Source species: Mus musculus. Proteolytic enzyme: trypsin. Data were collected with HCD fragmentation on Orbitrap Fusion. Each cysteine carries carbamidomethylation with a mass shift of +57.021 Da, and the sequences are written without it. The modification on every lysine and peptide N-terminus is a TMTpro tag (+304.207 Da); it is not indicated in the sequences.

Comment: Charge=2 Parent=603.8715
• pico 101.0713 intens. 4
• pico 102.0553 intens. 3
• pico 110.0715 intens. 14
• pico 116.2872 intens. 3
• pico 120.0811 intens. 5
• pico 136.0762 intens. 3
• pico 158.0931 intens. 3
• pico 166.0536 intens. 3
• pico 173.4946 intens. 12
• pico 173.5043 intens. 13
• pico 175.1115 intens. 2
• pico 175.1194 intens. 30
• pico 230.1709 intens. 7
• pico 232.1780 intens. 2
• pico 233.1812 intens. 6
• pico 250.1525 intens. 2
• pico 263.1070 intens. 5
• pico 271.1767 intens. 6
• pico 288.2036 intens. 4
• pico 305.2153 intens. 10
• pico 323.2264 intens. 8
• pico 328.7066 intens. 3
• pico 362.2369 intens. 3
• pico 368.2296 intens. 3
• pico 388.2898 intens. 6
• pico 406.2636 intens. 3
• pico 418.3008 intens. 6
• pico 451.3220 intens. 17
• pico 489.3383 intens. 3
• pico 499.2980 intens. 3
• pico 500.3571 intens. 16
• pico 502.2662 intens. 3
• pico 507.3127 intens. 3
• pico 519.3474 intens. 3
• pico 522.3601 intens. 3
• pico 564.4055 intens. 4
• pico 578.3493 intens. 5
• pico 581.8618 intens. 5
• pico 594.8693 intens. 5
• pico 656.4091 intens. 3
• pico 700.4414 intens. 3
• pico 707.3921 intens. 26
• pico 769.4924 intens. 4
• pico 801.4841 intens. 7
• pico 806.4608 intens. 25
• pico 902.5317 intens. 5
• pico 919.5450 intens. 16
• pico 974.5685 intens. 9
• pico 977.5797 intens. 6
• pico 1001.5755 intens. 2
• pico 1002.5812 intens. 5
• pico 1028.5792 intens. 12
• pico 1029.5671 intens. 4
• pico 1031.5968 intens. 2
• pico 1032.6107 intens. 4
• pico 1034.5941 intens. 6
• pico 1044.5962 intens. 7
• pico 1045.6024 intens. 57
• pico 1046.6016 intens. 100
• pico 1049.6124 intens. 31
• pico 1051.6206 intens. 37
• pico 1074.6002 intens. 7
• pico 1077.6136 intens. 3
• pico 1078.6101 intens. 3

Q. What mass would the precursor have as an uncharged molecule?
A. Multiplying (m/z − 1.00728) by 2 gives a neutral mass of 1205.728 Da.

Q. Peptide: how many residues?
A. The peptide is 8 residues long.

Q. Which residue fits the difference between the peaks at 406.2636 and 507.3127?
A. Difference 101.0491, in line with threonine (T) (residue mass 101.0477).

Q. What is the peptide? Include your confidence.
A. TTAQ(deam)VLIR - very high

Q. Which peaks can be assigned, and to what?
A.
y1-NH3	158.0931
y1	175.1194
y2-NH3	271.1767
y2	288.2036
intact tag	305.2153
b1	406.2636
y4	500.3571
b2	507.3127
b3	578.3493
p-H2O²⁺	594.8693
y6	700.4414
b4	707.3921
y7	801.4841
b5	806.4608
b6	919.5450

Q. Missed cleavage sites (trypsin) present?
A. There are none.